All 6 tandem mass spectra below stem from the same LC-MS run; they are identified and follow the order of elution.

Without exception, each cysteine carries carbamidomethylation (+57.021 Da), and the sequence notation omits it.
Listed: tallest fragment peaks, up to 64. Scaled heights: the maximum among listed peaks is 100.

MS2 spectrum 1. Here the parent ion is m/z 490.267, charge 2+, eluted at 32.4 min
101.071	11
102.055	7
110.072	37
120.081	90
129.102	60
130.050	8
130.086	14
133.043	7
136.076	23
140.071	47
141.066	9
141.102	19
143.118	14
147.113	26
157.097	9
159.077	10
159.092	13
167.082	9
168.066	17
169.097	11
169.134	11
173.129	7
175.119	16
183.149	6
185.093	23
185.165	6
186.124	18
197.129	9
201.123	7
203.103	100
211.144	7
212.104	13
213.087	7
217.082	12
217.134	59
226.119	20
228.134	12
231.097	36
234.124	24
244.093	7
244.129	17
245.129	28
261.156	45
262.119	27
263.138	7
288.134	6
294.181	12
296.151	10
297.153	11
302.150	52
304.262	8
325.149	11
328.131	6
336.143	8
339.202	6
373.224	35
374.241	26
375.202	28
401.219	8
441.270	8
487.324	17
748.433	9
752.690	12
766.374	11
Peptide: TENFLLNK picked at isotope +1
Est. probability: 99%
Also possible: none found
Marked peaks:
101.071	11	?
102.055	7	E immonium
110.072	37	?
120.081	90	F immonium
129.102	60	y1-H2O
130.050	8	?
130.086	14	y1-NH3
133.043	7	?
136.076	23	?
140.071	47	?
141.066	9	?
141.102	19	?
143.118	14	?
147.113	26	y1
157.097	9	?
159.077	10	?
159.092	13	?
167.082	9	?
168.066	17	?
169.097	11	?
169.134	11	?
173.129	7	?
175.119	16	?
183.149	6	?
185.093	23	?
185.165	6	?
186.124	18	?
197.129	9	?
201.123	7	?
203.103	100	a2
211.144	7	?
212.104	13	?
213.087	7	b2-H2O
217.082	12	?
217.134	59	?
226.119	20	?
228.134	12	?
231.097	36	b2
234.124	24	?
244.093	7	?
244.129	17	y2-NH3
245.129	28	?
261.156	45	y2
262.119	27	?
263.138	7	?
288.134	6	?
294.181	12	?
296.151	10	?
297.153	11	?
302.150	52	?
304.262	8	?
325.149	11	?
328.131	6	?
336.143	8	?
339.202	6	?
373.224	35	?
374.241	26	y3
375.202	28	int(NFL)
401.219	8	?
441.270	8	?
487.324	17	y4
748.433	9	y6
752.690	12	?
766.374	11	?

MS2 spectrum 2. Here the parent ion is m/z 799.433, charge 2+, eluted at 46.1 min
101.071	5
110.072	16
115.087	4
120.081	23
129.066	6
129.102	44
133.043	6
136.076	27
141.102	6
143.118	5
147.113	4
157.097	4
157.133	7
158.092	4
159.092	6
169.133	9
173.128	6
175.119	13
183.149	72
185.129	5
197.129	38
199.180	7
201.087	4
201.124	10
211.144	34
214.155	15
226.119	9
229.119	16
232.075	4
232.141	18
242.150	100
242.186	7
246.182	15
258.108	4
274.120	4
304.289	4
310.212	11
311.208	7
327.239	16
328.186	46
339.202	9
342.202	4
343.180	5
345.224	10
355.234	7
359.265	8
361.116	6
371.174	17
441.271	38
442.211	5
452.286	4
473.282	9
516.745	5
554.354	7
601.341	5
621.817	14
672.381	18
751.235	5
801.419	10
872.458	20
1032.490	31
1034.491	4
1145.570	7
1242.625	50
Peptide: AGLLPLCAEAQQLGR picked at isotope +1
Est. probability: 99%
Also possible: none found
Marked peaks:
101.071	5	a2
110.072	16	?
115.087	4	?
120.081	23	?
129.066	6	b2
129.102	44	?
133.043	6	C(cam) immonium
136.076	27	?
141.102	6	?
143.118	5	?
147.113	4	?
157.097	4	?
157.133	7	?
158.092	4	y1-NH3
159.092	6	?
169.133	9	?
173.128	6	?
175.119	13	y1
183.149	72	?
185.129	5	?
197.129	38	?
199.180	7	?
201.087	4	?
201.124	10	?
211.144	34	?
214.155	15	a3
226.119	9	?
229.119	16	?
232.075	4	?
232.141	18	y2
242.150	100	b3
242.186	7	?
246.182	15	?
258.108	4	?
274.120	4	?
304.289	4	?
310.212	11	?
311.208	7	?
327.239	16	a4
328.186	46	?
339.202	9	?
342.202	4	?
343.180	5	?
345.224	10	y3
355.234	7	b4
359.265	8	?
361.116	6	int(CAE)
371.174	17	int(PLC)
441.271	38	?
442.211	5	int(PLCA)
452.286	4	b5
473.282	9	y4
516.745	5	y9^2+
554.354	7	?
601.341	5	y5
621.817	14	y11^2+
672.381	18	y6
751.235	5	?
801.419	10	y7
872.458	20	y8
1032.490	31	y9
1034.491	4	?
1145.570	7	y10
1242.625	50	y11

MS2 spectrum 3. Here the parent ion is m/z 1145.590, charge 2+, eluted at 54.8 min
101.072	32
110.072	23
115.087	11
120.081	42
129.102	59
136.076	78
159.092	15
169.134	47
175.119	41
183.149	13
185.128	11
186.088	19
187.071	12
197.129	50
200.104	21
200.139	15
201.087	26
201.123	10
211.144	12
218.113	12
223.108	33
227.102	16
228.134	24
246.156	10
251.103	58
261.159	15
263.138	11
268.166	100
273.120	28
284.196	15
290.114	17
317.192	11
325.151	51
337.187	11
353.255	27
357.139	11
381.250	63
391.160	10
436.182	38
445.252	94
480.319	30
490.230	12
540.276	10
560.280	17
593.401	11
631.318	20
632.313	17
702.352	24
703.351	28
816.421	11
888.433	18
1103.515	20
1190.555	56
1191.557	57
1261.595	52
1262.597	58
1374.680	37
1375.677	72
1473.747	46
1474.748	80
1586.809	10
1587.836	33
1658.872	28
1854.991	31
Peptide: YSGQPVAIVLASSQWAADQAAR picked at isotope +1
Est. probability: 99%
Also possible: none found
Marked peaks:
101.072	32	Q immonium
110.072	23	?
115.087	11	?
120.081	42	?
129.102	59	?
136.076	78	Y immonium
159.092	15	W immonium
169.134	47	int(PV-CO)
175.119	41	y1
183.149	13	?
185.128	11	int(AI)
186.088	19	int(GQ)
187.071	12	int(AD)
197.129	50	int(PV)
200.104	21	int(QA)
200.139	15	?
201.087	26	?
201.123	10	?
211.144	12	?
218.113	12	?
223.108	33	a2
227.102	16	?
228.134	24	?
246.156	10	y2
251.103	58	b2
261.159	15	?
263.138	11	?
268.166	100	int(PVA)
273.120	28	int(SGQ)
284.196	15	int(VAI)
290.114	17	b3-H2O
317.192	11	y3
325.151	51	?
337.187	11	?
353.255	27	?
357.139	11	?
381.250	63	int(PVAI)
391.160	10	?
436.182	38	b4
445.252	94	y4
480.319	30	int(PVAIV)
490.230	12	?
540.276	10	?
560.280	17	y5
593.401	11	int(PVAIVL)
631.318	20	y6
632.313	17	b6
702.352	24	y7
703.351	28	b7
816.421	11	b8
888.433	18	y8
1103.515	20	y10
1190.555	56	y11
1191.557	57	y11 M+1
1261.595	52	y12
1262.597	58	y12 M+1
1374.680	37	y13
1375.677	72	y13 M+1
1473.747	46	y14
1474.748	80	y14 M+1
1586.809	10	?
1587.836	33	b15
1658.872	28	b16
1854.991	31	?

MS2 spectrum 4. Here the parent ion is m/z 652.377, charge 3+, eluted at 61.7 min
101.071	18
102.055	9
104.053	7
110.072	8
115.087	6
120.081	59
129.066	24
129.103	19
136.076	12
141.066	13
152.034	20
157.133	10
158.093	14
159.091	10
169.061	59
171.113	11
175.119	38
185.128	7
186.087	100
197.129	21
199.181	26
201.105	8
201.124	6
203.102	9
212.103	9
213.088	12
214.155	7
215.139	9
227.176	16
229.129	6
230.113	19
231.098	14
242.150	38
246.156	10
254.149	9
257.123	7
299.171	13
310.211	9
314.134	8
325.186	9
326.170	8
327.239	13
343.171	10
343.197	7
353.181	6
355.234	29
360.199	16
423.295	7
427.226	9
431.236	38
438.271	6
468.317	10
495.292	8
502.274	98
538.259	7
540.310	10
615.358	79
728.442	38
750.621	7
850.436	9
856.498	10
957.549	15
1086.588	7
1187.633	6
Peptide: GQIGALLLTETQLIAANAR picked at isotope +2
Est. probability: 99%
Also possible: none found
Protein: Lethal giant larvae homologue 2 domain-containing protein (BOX15_Mlig021097g1, A0A267EPQ3)
Organism: Macrostomum lignano
Marked peaks:
101.071	18	Q immonium
102.055	9	E immonium
104.053	7	?
110.072	8	?
115.087	6	?
120.081	59	?
129.066	24	int(GA)
129.103	19	?
136.076	12	?
141.066	13	?
152.034	20	?
157.133	10	int(AL-CO)
158.093	14	a2
159.091	10	?
169.061	59	b2-NH3
171.113	11	int(IG)
175.119	38	y1
185.128	7	int(AL)
186.087	100	b2
197.129	21	int(LT-H2O)
199.181	26	int(LL-CO)
201.105	8	?
201.124	6	?
203.102	9	int(TE-CO)
212.103	9	int(TQ-H2O)
213.088	12	int(TE-H2O)
214.155	7	int(QI-CO)
215.139	9	int(LT)
227.176	16	int(LL)
229.129	6	y2-NH3
230.113	19	int(TQ)
231.098	14	int(TE)
242.150	38	int(QI)
246.156	10	y2
254.149	9	?
257.123	7	int(AAN)
299.171	13	b3
310.211	9	?
314.134	8	?
325.186	9	int(TQL-H2O)
326.170	8	?
327.239	13	?
343.171	10	y3-NH3
343.197	7	int(TQL)
353.181	6	?
355.234	29	int(QLI)
360.199	16	y3
423.295	7	?
427.226	9	b5
431.236	38	y4
438.271	6	?
468.317	10	?
495.292	8	?
502.274	98	y5
538.259	7	?
540.310	10	b6
615.358	79	y6
728.442	38	y7
750.621	7	?
850.436	9	?
856.498	10	y8
957.549	15	y9
1086.588	7	y10
1187.633	6	y11

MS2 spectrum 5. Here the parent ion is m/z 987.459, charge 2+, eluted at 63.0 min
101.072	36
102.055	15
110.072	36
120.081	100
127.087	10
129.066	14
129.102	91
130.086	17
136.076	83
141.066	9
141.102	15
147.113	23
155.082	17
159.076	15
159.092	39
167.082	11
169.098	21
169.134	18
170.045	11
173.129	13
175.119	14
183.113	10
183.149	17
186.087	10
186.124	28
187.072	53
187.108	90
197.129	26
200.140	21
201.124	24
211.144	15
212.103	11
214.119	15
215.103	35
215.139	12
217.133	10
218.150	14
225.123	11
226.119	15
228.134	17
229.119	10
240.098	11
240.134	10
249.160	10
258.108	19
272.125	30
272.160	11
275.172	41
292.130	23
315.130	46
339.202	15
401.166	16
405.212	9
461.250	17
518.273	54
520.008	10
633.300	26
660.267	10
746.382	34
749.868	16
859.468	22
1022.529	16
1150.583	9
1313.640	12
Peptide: DVGEQMYQYILDGWGAK picked at isotope +1
Est. probability: 99%
Also possible: none found
Marked peaks:
101.072	36	Q immonium
102.055	15	E immonium
110.072	36	?
120.081	100	?
127.087	10	?
129.066	14	int(GA)
129.102	91	y1-H2O
130.086	17	y1-NH3
136.076	83	Y immonium
141.066	9	?
141.102	15	?
147.113	23	y1
155.082	17	?
159.076	15	int(GE-CO)
159.092	39	W immonium
167.082	11	?
169.098	21	?
169.134	18	?
170.045	11	?
173.129	13	?
175.119	14	?
183.113	10	?
183.149	17	?
186.087	10	?
186.124	28	?
187.072	53	int(GE)
187.108	90	a2
197.129	26	?
200.140	21	y2-H2O
201.124	24	y2-NH3
211.144	15	?
212.103	11	?
214.119	15	?
215.103	35	b2
215.139	12	?
217.133	10	?
218.150	14	y2
225.123	11	?
226.119	15	?
228.134	17	?
229.119	10	int(LD)
240.098	11	int(EQ-H2O)
240.134	10	?
249.160	10	?
258.108	19	int(EQ)
272.125	30	b3
272.160	11	?
275.172	41	y3
292.130	23	int(YQ)
315.130	46	int(GEQ)
339.202	15	?
401.166	16	b4
405.212	9	int(QYI)
461.250	17	y4
518.273	54	y5
520.008	10	?
633.300	26	y6
660.267	10	b6
746.382	34	y7
749.868	16	?
859.468	22	y8
1022.529	16	y9
1150.583	9	y10
1313.640	12	y11

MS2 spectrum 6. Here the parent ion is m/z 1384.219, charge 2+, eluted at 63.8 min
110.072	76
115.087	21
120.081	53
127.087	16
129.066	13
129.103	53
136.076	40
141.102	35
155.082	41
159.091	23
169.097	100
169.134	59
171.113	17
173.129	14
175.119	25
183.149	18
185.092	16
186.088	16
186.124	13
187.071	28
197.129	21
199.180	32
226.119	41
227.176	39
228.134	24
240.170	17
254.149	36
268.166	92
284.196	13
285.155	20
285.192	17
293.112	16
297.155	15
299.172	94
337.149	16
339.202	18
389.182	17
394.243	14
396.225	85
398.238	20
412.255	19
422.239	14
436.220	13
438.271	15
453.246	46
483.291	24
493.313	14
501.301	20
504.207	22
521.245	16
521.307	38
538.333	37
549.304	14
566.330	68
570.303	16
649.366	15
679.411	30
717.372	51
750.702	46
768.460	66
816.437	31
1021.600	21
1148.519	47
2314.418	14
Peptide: LVGYHFVGCDPSIMGIGPVPAVQGLLA
Est. probability: 90%
Also possible: none found
Marked peaks:
110.072	76	H immonium
115.087	21	?
120.081	53	F immonium
127.087	16	?
129.066	13	?
129.103	53	?
136.076	40	Y immonium
141.102	35	?
155.082	41	?
159.091	23	?
169.097	100	?
169.134	59	?
171.113	17	?
173.129	14	?
175.119	25	?
183.149	18	?
185.092	16	?
186.088	16	?
186.124	13	?
187.071	28	?
197.129	21	?
199.180	32	?
226.119	41	?
227.176	39	?
228.134	24	int(GIG)
240.170	17	?
254.149	36	int(GPV)
268.166	92	int(IGP)
284.196	13	int(GLL)
285.155	20	int(VQG)
285.192	17	?
293.112	16	?
297.155	15	?
299.172	94	int(AVQ)
337.149	16	?
339.202	18	?
389.182	17	int(SIMG)
394.243	14	?
396.225	85	int(PAVQ)
398.238	20	int(VQGL)
412.255	19	int(QGLL)
422.239	14	?
436.220	13	?
438.271	15	?
453.246	46	int(PAVQG)
483.291	24	?
493.313	14	?
501.301	20	y5
504.207	22	?
521.245	16	?
521.307	38	?
538.333	37	?
549.304	14	?
566.330	68	int(PAVQGL)
570.303	16	b5
649.366	15	?
679.411	30	?
717.372	51	b6
750.702	46	?
768.460	66	y8
816.437	31	b7
1021.600	21	y11
1148.519	47	b10
2314.418	14	?

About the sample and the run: The sample analysed here came from Macrostomum lignano. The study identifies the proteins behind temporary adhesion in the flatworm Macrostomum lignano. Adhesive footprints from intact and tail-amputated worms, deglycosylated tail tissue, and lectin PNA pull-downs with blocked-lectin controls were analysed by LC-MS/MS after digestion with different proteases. The proteins were cleaved with trypsin. MS instrument: Q Exactive | fragmentation: HCD.